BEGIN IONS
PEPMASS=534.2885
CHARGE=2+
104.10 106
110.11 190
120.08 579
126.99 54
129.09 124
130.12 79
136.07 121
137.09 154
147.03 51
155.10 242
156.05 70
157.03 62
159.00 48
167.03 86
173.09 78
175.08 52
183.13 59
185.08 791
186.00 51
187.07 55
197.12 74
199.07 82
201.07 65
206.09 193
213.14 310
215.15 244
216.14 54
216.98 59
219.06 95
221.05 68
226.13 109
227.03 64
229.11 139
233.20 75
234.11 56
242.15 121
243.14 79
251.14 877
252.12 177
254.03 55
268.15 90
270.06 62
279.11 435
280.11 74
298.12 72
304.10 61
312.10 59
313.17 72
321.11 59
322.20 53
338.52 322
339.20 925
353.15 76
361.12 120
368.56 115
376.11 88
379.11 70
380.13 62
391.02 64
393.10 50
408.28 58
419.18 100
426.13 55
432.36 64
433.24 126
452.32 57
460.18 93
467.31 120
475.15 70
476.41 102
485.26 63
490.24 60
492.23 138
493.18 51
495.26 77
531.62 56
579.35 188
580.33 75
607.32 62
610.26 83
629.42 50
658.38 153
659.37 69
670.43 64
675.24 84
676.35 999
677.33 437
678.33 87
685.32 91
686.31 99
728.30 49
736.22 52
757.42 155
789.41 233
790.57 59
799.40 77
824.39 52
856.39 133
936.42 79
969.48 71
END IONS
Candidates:
- MFLPSLGHR(+10) (high)
Modifications: a heavy SILAC label on R9
Monoisotopic mass: 1066.5621 Da
Cleavages seen: 8 of 8
Protein match: Exosome complex component 10 (EXOSC10, Q01780)
Location: 694-702
Species: Homo sapiens
Measured neutral mass: 1066.562 Da
Order not fixed by the main ion series: none
Assigned peaks: imm H 110.11 | imm F 120.08 | y1-18 167.03 | y1 185.08 | a2 251.14 | b2 279.11 | y2-18 304.10 | y2 322.20 | y6(2+) 338.52 | y3-18 361.12 | y3 379.11 | y4 492.23 | y4 M+1 493.18 | y5 579.35 | y5 M+1 580.33 | y6-18 658.38 | y6 676.35 | y6 M+1 677.33 | b7-18 728.30 | y7 789.41 | y7 M+1 790.57 | y8 936.42

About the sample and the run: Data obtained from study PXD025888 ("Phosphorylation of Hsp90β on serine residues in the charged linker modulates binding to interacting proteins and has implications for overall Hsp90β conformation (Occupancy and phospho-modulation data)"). Sample source (organism): Homo sapiens. MS/MS acquired on Orbitrap Fusion. Low-resolution MS/MS; allow 0.5 m/z on fragment masses.